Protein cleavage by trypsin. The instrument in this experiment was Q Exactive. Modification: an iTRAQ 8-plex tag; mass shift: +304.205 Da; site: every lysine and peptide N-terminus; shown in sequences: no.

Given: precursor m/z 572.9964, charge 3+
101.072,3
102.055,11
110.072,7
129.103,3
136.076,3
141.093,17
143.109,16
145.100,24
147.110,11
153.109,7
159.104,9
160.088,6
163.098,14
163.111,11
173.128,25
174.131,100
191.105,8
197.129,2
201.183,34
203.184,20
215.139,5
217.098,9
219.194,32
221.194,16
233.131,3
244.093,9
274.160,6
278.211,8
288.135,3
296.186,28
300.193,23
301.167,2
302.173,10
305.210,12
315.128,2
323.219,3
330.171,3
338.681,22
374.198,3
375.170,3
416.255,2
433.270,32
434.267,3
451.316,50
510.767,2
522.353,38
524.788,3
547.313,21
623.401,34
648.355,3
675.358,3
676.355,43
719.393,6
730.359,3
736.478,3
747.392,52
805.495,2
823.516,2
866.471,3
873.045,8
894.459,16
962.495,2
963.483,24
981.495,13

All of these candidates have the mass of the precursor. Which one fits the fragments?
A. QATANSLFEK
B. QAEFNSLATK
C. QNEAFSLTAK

Best fit: C
The b and y ion matches total 2 for A, 7 for B and 11 for C.

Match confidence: confident
Annotated peaks: 101.072 immonium Q | 102.055 immonium E | 302.173 SLT internal | 305.210 whole tag | 315.128 NEA internal | 433.270 b1 | 451.316 y1 | 522.353 y2 | 547.313 b2 | 623.401 y3 | 648.355 a3 | 676.355 b3 | 719.393 a4 | 730.359 b4-NH3 | 736.478 y4 | 747.392 b4 | 823.516 y5 | 894.459 b5 | 963.483 b6-H2O | 981.495 b6